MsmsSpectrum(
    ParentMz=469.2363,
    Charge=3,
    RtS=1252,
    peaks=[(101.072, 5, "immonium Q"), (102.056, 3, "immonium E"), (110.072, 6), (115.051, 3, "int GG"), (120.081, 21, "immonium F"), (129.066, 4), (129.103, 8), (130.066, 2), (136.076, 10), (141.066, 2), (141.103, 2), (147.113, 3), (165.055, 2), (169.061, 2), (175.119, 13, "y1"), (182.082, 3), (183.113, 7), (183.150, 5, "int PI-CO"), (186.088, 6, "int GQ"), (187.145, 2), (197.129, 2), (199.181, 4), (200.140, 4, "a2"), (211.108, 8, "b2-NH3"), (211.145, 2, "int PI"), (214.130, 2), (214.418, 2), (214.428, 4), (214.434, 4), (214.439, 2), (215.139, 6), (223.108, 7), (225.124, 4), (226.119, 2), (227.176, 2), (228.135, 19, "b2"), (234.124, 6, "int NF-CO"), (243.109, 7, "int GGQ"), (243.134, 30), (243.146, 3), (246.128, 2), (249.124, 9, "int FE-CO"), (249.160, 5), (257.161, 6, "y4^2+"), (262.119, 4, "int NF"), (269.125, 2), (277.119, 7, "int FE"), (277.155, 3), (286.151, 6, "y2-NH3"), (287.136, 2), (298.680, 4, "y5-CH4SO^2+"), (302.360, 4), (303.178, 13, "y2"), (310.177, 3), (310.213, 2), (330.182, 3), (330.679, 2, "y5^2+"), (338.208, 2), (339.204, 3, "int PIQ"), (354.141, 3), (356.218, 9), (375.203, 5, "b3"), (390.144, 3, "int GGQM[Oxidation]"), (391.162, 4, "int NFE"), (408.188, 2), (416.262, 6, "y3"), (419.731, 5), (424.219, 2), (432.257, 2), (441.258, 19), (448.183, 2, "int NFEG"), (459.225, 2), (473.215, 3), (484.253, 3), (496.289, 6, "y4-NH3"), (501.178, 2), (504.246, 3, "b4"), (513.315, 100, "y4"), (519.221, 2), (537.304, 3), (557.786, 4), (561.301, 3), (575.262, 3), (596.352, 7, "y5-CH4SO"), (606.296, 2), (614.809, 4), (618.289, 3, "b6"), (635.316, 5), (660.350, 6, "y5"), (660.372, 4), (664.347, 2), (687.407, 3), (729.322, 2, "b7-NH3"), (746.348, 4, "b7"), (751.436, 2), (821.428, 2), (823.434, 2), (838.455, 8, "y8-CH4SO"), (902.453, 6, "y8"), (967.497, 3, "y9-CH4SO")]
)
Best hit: INFEGGQM[Oxidation]PIQR (near certain, 99%)
Elemental formula: C60H96N18O19S
Mass error: +3.6 ppm
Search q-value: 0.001
Protein: Large ribosomal subunit protein uL15 (rplO, Q5ZYM4)
Residues: 48-59
Organism: Legionella pneumophila
Neutral mass: 1404.687 Da
Order not fixed by the main ion series: I1-N2

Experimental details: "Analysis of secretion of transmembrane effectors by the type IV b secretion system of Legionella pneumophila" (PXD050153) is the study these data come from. The sample derives from Legionella pneumophila. The digesting enzyme was trypsin. Acquisition details: instrument Q Exactive, fragmentation HCD.